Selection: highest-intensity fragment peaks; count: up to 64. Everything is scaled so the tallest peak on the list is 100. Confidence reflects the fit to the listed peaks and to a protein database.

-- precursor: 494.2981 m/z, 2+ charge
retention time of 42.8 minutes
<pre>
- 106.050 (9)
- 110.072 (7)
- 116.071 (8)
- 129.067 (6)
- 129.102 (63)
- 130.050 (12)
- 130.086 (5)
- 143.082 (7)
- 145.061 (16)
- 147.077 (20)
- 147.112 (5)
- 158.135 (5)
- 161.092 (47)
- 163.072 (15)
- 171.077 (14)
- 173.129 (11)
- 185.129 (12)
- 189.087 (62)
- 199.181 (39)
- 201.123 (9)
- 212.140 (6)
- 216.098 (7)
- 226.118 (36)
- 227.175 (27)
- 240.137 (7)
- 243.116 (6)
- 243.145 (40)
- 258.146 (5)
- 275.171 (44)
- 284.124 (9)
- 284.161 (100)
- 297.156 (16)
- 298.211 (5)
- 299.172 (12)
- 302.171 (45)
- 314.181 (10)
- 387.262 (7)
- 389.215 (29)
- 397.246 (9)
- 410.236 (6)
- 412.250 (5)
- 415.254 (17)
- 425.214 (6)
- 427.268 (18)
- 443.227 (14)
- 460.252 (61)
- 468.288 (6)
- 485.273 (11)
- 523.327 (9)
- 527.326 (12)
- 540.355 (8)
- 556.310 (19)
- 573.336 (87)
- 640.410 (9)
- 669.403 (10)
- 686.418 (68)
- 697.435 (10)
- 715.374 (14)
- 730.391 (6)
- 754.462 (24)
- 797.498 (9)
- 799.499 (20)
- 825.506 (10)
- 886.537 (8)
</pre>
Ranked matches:
- TSIILANKQ (prob. 0.90)
PTMs: none | Formula: C43H78N12O14 | Theoretical neutral mass: 986.5760 Da | Error: +5.7 ppm | Share of listed intensity explained: 70% | Backbone bonds with an ion: 8 of 8 | Protein's organism: Ramazzottius varieornatus | Residues the ladder does not order: none
Peak annotations:
147.08  y1
275.17  y2
389.22  y3
460.25  y4
573.34  y5
686.42  y6
799.50  y7
886.54  y8
189.09  b2
302.17  b3
415.25  b4
129.07  y1-H2O
130.05  y1-NH3
258.15  y2-NH3
443.23  y4-NH3
556.31  y5-NH3
171.08  b2-H2O
284.16  b3-H2O
397.25  b4-H2O
161.09  a2
387.26  a4
173.13  int(SI-CO)
185.13  int(LA)
199.18  int(II-CO)
201.12  int(SI)
227.18  int(II)
243.15  int(NK)
298.21  int(ILA)
299.17  int(LAN)
314.18  int(ANK)
427.27  int(LANK)

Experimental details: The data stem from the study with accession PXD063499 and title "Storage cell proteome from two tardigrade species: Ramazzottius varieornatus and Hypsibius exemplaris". The study's record names Ramazzottius varieornatus and Hypsibius exemplaris. Experimental condition: material: storage cells; treatment: starved 48 h. The digestion used trypsin. MS2 spectra: HCD, acquired on Orbitrap Exploris 480.